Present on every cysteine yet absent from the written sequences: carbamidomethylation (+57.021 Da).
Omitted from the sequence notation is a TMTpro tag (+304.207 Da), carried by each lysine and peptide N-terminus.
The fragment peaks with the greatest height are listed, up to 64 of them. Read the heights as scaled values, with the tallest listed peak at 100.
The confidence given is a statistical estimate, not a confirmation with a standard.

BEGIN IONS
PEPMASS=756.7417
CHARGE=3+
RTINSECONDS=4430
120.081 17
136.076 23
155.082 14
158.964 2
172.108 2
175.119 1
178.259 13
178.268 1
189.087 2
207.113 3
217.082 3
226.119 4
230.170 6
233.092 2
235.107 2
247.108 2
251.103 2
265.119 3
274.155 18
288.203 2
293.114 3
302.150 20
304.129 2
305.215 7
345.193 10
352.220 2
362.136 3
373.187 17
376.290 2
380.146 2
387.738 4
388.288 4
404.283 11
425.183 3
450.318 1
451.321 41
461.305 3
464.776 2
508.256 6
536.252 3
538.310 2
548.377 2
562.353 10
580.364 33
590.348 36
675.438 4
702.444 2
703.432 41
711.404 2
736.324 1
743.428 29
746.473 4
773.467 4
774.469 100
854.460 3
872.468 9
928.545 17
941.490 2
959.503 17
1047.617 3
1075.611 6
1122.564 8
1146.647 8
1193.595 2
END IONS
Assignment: VGEIAPGFAYSEYEK
Chance of being right: 99%
Modifications: only the fixed ones; Theoretical neutral mass: 2267.1971 Da; Precursor error: +2.7 ppm; Share of listed intensity explained: 85%; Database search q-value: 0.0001; Source protein: Titin (Ttn, A2ASS6); Protein positions: 1204-1218; Taxon: Mus musculus; Order taken from the database: P6-G7
Annotated peaks: 120.081 (imm F), 136.076 (imm Y), 155.082 (int. PG), 189.087 (int. SE-CO), 207.113 (int. AY-CO), 217.082 (int. SE), 226.119 (int. APG), 233.092 (int. YS-H2O), 235.107 (int. AY), 251.103 (int. YS), 265.119 (int. EY-CO), 293.114 (int. EY), 302.150 (int. PGF), 305.215 (whole tag), 362.136 (int. YSE-H2O), 373.187 (int. APGF), 376.290 (a1), 380.146 (int. YSE), 404.283 (b1), 451.321 (y1), 461.305 (b2), 536.252 (int. PGFAY), 562.353 (a3), 580.364 (y2), 590.348 (b3), 675.438 (a4), 703.432 (b4), 743.428 (y3), 746.473 (a5), 774.469 (b5), 854.460 (y4-H2O), 872.468 (y4), 928.545 (b7), 941.490 (y5-H2O), 959.503 (y5), 1047.617 (a8), 1075.611 (b8), 1122.564 (y6), 1146.647 (b9), 1193.595 (y7)

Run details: The material is from Mus musculus. Sample details: material: heart. The protein sample was treated with trypsin for digestion. Note that the data were acquired on Orbitrap Fusion Lumos with HCD fragmentation.